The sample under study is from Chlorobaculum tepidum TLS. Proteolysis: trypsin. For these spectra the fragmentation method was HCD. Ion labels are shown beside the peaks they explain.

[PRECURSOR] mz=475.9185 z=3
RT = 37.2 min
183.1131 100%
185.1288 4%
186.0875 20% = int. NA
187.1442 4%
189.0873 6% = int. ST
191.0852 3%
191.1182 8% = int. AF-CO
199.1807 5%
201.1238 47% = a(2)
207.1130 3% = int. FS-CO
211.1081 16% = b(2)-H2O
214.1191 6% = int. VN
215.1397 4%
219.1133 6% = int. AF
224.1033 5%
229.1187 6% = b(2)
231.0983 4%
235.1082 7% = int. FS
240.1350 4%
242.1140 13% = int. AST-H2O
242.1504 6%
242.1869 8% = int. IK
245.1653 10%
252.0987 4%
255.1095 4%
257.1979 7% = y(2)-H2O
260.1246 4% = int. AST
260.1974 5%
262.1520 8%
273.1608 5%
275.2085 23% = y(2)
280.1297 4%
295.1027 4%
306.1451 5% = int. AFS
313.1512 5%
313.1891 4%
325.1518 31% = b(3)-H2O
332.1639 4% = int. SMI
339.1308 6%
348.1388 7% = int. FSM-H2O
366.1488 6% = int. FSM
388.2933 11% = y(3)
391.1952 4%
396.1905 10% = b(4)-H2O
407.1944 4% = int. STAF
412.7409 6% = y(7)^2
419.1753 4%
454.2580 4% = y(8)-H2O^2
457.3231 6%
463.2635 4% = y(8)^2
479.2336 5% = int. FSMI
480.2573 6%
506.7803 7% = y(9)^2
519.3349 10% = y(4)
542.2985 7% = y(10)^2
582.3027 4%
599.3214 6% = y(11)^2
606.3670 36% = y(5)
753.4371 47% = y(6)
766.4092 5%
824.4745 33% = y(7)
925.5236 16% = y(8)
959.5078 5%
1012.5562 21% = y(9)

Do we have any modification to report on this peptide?
No, none.

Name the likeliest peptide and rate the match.
1. EVNASTAFSMIKK, secure

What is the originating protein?
Rhodanese domain-containing protein (CT0514, Q8KF18), residues 38 to 50.

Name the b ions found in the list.
b2.